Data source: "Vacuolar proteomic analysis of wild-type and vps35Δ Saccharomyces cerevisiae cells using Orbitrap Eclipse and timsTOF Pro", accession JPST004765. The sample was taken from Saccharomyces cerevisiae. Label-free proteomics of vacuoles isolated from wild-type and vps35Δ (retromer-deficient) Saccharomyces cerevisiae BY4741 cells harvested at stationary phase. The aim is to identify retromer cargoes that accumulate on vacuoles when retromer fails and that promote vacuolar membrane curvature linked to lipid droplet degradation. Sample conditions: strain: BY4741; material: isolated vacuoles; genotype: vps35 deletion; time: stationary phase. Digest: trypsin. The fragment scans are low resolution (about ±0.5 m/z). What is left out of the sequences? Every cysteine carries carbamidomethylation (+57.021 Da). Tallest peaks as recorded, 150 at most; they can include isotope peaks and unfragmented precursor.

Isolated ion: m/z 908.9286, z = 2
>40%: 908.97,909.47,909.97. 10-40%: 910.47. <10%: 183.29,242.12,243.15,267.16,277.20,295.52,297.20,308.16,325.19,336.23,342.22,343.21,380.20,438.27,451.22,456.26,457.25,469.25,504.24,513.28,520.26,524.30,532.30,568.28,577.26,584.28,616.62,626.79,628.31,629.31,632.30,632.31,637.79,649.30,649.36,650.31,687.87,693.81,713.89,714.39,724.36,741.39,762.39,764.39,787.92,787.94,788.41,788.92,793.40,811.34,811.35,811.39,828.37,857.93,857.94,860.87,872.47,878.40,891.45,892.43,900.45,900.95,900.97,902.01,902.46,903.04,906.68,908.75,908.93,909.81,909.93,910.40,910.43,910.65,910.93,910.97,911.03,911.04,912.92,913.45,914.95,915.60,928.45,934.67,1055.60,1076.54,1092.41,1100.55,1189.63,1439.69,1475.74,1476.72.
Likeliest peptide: NQVNGDLGEKLEEEDK
Estimated confidence: very strong, 99%
Modified residues: none; Formula: C74H121N21O32; Precursor error: -3.3 ppm; Bond coverage: 9 of 15; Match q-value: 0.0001; Protein: Endoplasmic reticulum chaperone BiP (KAR2, P16474); Protein's organism: Saccharomyces cerevisiae; Order not fixed by the main ion series: N1-Q2, G8-K10, E13-K16
Matched peaks:
  520.26 y4
  649.30 y5 +E
  762.39 y6 +L
  1076.54 y9 +GEK
  1189.63 y10 +L
  1475.74 y13 +NGD
  787.92 y14 2+ +V
  243.15 b2 +NQ
  342.22 b3 +V
  456.26 b4 +N
  513.28 b5 +G
  628.31 b6 +D
  741.39 b7 +L
  1055.60 b10 +GEK
  632.30 y5-NH3
  872.47 y7-H2O
  325.19 b3-NH3
  438.27 b4-H2O
  724.36 b7-NH3
  457.25 b4 isotope
  1476.72 y13 isotope